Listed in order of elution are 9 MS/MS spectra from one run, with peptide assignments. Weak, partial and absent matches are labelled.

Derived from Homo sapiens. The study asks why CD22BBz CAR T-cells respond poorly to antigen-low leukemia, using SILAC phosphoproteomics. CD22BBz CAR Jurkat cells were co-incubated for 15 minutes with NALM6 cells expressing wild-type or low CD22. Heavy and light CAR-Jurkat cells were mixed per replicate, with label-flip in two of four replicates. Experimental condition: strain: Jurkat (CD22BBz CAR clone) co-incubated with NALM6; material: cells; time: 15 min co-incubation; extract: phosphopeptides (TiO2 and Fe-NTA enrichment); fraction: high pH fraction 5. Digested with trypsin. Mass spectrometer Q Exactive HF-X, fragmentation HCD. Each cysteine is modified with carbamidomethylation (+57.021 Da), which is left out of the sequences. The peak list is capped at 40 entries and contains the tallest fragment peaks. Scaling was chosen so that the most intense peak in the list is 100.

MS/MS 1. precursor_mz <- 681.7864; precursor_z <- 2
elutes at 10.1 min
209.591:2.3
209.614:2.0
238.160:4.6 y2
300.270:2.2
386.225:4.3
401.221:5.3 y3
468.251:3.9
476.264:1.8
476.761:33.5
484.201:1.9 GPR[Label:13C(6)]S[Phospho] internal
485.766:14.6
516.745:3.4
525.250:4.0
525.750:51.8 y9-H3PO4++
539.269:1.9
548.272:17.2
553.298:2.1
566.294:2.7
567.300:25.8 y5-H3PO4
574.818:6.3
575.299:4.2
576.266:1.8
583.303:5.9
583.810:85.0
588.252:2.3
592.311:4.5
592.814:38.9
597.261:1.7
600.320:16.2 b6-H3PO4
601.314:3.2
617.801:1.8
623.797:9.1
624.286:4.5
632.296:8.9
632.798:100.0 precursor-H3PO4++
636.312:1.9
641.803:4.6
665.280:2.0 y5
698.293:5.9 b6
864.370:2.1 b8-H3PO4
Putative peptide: VDGPR[Label:13C(6)]S[Phospho]PS[Phospho]YGR[Label:13C(6)] (70%); none of these (30%)

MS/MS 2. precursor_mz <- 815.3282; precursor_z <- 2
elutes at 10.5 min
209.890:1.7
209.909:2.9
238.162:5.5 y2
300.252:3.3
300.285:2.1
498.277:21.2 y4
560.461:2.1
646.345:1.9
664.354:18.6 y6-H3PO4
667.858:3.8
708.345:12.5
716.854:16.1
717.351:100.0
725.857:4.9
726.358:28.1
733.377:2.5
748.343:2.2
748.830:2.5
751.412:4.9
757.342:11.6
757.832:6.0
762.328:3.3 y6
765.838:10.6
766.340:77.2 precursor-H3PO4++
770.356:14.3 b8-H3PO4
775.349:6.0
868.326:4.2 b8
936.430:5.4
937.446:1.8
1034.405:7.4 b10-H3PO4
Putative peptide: SGSYSGR[Label:13C(6)]S[Phospho]PS[Phospho]PYGR[Label:13C(6)] (35%); S[Phospho]GSYSGR[Label:13C(6)]SPS[Phospho]PYGR[Label:13C(6)] (10%); SGS[Phospho]YSGR[Label:13C(6)]SPS[Phospho]PYGR[Label:13C(6)] (5%); SGSYS[Phospho]GR[Label:13C(6)]SPS[Phospho]PYGR[Label:13C(6)] (5%); none of these (45%)

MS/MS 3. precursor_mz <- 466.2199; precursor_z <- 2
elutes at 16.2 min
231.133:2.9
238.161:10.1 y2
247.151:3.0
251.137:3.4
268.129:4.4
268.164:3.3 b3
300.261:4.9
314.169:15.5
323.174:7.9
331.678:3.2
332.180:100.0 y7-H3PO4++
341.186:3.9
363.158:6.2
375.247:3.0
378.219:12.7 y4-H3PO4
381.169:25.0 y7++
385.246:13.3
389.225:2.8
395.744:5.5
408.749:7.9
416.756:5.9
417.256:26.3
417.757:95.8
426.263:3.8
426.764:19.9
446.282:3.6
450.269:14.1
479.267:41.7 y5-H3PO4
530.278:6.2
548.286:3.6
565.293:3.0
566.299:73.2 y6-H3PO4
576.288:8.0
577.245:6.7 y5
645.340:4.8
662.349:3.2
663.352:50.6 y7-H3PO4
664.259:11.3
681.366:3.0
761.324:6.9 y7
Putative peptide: GLPSTAS[Phospho]GR[Label:13C(6)] (90%); GLPST[Phospho]ASGR[Label:13C(6)] (10%)
Modifications: phosphorylation on S7 and a heavy SILAC label on R9
Elemental formula: C28[13C]6H61N12O16P

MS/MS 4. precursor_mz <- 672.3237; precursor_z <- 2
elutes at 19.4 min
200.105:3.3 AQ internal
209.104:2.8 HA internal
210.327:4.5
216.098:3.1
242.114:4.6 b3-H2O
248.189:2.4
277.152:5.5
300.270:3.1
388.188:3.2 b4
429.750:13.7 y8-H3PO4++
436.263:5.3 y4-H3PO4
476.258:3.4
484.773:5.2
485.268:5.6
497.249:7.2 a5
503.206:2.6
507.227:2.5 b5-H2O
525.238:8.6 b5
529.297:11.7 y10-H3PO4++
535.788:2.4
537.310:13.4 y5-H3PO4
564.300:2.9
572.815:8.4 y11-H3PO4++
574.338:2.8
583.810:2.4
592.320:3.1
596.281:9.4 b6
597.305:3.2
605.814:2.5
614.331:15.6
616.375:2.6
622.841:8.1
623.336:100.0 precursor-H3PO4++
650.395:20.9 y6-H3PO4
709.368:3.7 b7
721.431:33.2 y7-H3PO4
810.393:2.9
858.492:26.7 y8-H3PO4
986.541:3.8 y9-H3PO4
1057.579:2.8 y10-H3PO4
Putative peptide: TSAQHALTS[Phospho]VSR[Label:13C(6)] (50%); TSAQHALTSVS[Phospho]R[Label:13C(6)] (45%)

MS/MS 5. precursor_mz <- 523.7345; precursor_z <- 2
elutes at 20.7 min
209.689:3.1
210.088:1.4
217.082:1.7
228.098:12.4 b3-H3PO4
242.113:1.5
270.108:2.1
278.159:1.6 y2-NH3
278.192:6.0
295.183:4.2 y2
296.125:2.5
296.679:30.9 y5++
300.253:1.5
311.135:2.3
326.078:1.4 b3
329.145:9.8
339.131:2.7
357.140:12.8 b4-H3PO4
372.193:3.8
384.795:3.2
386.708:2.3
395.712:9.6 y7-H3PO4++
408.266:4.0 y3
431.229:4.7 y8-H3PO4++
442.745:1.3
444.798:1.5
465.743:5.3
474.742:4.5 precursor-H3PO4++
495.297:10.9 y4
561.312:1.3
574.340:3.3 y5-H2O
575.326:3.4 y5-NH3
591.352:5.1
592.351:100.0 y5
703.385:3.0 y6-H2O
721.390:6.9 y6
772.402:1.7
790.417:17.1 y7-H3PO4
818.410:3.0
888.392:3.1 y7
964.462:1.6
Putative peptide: SAS[Phospho]EPSLNR[Label:13C(6)] (99%)
Modifications: phosphorylation on S3 and a heavy SILAC label on R9
Elemental formula: C32[13C]6H66N13O19P

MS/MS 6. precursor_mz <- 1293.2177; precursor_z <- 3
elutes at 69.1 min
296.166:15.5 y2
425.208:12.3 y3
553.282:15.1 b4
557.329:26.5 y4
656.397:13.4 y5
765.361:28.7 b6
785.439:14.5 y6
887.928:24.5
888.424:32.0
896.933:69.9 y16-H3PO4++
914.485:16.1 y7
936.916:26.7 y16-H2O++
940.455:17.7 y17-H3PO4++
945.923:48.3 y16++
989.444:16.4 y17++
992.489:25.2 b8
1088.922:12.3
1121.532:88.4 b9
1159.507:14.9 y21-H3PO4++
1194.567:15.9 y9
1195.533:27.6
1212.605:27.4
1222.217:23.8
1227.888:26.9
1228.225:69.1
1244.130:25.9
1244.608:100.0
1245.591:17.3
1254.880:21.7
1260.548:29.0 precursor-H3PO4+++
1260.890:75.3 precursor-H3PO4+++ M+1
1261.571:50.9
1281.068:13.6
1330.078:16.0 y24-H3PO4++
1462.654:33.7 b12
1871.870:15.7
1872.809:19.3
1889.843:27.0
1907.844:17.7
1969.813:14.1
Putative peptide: FR[Label:13C(6)]ENPDQVEPEDGS[Phospho]DVSPGPNSEDS[Phospho]IEEVK[Label:2H(4)]EDR[Label:13C(6)] (45%); FR[Label:13C(6)]ENPDQVEPEDGSDVS[Phospho]PGPNSEDS[Phospho]IEEVK[Label:2H(4)]EDR[Label:13C(6)] (35%); FR[Label:13C(6)]ENPDQVEPEDGS[Phospho]DVSPGPNS[Phospho]EDSIEEVK[Label:2H(4)]EDR[Label:13C(6)] (5%); none of these (15%)

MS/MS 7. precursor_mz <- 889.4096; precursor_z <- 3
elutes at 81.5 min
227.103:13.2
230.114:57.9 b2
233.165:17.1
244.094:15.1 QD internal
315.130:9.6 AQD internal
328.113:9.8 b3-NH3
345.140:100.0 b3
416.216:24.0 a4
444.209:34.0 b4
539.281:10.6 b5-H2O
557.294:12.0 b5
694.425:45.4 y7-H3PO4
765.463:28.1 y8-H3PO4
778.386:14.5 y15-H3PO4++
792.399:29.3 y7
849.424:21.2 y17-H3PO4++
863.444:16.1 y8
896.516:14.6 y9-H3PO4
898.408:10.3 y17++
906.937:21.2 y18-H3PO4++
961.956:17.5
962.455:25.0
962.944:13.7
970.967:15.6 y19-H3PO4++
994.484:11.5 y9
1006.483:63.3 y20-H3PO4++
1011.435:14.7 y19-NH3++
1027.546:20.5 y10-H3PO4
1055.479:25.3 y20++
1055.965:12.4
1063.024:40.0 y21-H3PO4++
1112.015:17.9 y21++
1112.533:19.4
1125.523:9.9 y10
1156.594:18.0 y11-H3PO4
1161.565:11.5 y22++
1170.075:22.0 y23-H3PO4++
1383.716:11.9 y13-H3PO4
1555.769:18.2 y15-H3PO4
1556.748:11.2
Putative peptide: TQDVLAQDAAGDNLEMMAPSR[Label:13C(6)]GS[Phospho]AK[Label:2H(4)] (60%); TQDVLAQDAAGDNLEMMAPS[Phospho]R[Label:13C(6)]GSAK[Label:2H(4)] (40%)

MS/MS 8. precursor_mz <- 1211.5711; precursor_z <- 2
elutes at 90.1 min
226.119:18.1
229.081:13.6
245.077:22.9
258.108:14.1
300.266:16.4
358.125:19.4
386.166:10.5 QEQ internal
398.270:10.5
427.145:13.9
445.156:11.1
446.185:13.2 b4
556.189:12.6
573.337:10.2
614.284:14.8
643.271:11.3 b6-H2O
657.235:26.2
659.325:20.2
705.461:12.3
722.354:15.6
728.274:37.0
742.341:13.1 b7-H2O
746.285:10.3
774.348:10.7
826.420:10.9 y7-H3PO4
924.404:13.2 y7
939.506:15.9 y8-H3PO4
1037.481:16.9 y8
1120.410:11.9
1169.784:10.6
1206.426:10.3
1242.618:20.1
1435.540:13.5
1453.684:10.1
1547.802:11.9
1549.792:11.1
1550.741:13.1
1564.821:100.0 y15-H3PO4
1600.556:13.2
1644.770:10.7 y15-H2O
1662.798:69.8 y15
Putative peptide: STQEQSVPAESAAVLNDYS[Phospho]LTK[Label:2H(4)] (40%); STQEQSVPAESAAVLNDYSLT[Phospho]K[Label:2H(4)] (20%); none of these (40%)

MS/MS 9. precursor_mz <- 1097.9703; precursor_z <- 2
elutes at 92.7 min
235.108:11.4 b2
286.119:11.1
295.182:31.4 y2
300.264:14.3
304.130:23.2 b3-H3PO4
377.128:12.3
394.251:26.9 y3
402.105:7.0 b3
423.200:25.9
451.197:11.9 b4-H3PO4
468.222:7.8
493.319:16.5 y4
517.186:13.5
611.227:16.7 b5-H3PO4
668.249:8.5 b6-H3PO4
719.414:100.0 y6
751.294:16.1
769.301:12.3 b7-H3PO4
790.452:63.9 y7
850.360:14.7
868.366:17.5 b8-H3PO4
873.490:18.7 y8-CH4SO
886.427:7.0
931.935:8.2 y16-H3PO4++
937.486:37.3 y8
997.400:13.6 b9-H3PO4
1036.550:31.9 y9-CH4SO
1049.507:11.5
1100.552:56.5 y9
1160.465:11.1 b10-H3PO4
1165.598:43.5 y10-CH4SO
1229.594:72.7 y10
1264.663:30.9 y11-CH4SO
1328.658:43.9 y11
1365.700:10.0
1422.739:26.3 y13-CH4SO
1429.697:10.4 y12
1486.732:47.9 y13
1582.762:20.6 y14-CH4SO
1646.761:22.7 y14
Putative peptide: AYS[Phospho]FCGTVEYM[Oxidation]APEVVNR[Label:13C(6)] (99%)
Modifications: phosphorylation on S3, oxidation on M11 and a heavy SILAC label on R18
Elemental formula: C86[13C]6H138N23O33PS2